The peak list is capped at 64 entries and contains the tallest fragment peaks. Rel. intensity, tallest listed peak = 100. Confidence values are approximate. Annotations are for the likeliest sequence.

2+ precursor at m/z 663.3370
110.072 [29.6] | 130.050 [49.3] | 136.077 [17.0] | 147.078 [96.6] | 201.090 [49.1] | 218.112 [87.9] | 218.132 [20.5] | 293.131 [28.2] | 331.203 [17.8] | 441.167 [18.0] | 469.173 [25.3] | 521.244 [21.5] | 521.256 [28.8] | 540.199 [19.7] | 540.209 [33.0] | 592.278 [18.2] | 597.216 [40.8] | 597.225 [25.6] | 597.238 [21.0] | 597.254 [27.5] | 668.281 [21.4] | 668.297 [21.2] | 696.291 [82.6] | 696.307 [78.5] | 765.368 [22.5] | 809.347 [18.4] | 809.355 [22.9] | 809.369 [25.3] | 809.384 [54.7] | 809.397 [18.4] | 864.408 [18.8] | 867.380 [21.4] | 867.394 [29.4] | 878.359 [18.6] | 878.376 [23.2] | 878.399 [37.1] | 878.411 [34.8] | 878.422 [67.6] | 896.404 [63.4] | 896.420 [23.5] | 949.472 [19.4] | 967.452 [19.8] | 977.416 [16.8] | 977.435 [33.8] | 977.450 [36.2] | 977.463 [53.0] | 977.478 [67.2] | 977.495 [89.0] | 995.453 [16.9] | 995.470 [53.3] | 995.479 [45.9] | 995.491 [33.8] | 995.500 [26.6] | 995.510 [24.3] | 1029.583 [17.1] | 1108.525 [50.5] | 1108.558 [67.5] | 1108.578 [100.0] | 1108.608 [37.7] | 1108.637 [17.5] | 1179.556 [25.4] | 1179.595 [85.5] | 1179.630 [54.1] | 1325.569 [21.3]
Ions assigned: 147.078: y1 +Q; 218.112: y2 +A; 331.203: y3 +L; 469.173: b4; 540.209: b5 +A; 597.225: b6 +G; 696.291: b7 +V; 809.384: b8 +I; 896.404: b9 +S; 995.479: b10 +V; 1108.558: b11 +L; 1179.595: b12 +A; 130.050: y1-NH3; 201.090: y2-NH3; 878.399: b9-H2O; 977.463: b10-H2O; 668.297: a7; 110.072: H immonium
Likeliest peptide: SDEHAGVISVLAQ
How sure: 99%
Modified residues: none | Calculated monoisotopic mass: 1324.6623 Da | Error: -2.1 ppm | Share of listed intensity explained: 39% | Cleavages seen: 9 of 12 | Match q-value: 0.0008 | Taxon: Homo sapiens | Observed mass: 1324.659 Da | Order not fixed by the main ion series: S1-H4

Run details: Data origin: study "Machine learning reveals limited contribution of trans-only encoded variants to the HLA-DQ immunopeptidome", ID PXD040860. In terms of species, the sample is from Homo sapiens. Enzyme: none (no digestion step). Tandem mass spectra were obtained on TripleTOF 5600.